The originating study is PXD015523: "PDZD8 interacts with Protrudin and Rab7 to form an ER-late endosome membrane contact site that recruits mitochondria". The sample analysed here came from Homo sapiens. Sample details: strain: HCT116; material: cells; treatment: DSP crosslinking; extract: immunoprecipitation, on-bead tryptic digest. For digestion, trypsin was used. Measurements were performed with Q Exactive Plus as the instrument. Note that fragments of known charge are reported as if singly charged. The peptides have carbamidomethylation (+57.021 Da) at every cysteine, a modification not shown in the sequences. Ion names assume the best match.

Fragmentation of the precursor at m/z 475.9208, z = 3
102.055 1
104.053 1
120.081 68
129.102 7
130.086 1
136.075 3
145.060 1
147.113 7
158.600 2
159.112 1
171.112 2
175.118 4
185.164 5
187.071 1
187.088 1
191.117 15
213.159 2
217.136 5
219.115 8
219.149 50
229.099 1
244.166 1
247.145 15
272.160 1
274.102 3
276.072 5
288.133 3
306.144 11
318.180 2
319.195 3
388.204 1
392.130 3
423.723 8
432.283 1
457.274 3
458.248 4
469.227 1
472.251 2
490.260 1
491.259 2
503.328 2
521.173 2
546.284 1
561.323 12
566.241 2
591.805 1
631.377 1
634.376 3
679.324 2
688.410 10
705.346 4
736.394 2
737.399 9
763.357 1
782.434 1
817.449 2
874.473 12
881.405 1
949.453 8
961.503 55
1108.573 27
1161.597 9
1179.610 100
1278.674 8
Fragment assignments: y1 +K = 147.113 | y4 +SLR = 503.328 | y6 +GQ = 688.410 | y7 +E = 817.449 | y8 +G = 874.473 | y9 +S = 961.503 | y10 +F = 1108.573 | y11 +A = 1179.610 | y12 +V = 1278.674 | b2 +FV = 247.145 | b3 +A = 318.180 | y1-18 = 129.102 | y1-17 = 130.086 | y9-18^2 = 472.251 | y10-17^2 = 546.284 | y11-18 = 1161.597 | a2 = 219.149 | SG internal = 145.060 | VA internal = 171.112 | GE internal = 187.071 | SGE internal = 274.102 | AFS-18 internal = 288.133 | AFS internal = 306.144 | immonium E = 102.055 | immonium F = 120.081
Possible identities:
* FVAFSGEGQSLRK (99%)
Modifications: none | Calculated mass: 1424.7412 Da | Explained intensity: 75% | Bond coverage: 9 of 12 | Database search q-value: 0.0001 | Protein's organism: Homo sapiens | Neutral mass: 1424.741 Da